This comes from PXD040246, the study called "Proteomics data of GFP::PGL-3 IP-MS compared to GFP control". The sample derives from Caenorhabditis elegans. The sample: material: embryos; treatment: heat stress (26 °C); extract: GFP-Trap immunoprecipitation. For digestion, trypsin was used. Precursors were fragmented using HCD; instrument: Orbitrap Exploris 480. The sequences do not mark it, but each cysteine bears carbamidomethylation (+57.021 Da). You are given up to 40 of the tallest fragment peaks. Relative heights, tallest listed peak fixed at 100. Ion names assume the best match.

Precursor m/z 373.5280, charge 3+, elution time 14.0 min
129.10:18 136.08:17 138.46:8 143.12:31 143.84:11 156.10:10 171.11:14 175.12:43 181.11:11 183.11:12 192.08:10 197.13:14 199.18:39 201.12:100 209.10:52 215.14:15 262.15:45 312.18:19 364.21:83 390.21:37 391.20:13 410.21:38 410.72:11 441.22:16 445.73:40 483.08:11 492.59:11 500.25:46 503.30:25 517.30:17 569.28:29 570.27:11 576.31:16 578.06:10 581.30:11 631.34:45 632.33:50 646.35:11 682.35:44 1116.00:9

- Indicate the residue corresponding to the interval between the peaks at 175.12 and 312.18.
  A gap of 137.06 fits histidine (H), residue mass 137.06.

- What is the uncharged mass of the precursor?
  1117.562 Da [(m/z − 1.00728) × 3].

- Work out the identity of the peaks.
  175.12 is y(1) | 312.18 is y(2) | 441.22 is y(3) | 569.28 is y(4) | 682.35 is y(5) | 410.21 is y(6)++ | 445.73 is y(7)++ | 201.12 is a(2)

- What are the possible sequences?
  DLAHIQEHR
Conf.: 0.99
Alternative assignments: none

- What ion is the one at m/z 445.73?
  The signal at m/z 445.73 corresponds to y(7)++, namely the last 7 residues (AHIQEHR), charge 2+.

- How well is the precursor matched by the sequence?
  m/z (calc) = 373.5282; error = -0.6 ppm.

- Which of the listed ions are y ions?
  y1, y2, y3, y4, y5, y6 and y7.

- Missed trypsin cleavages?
  No, none.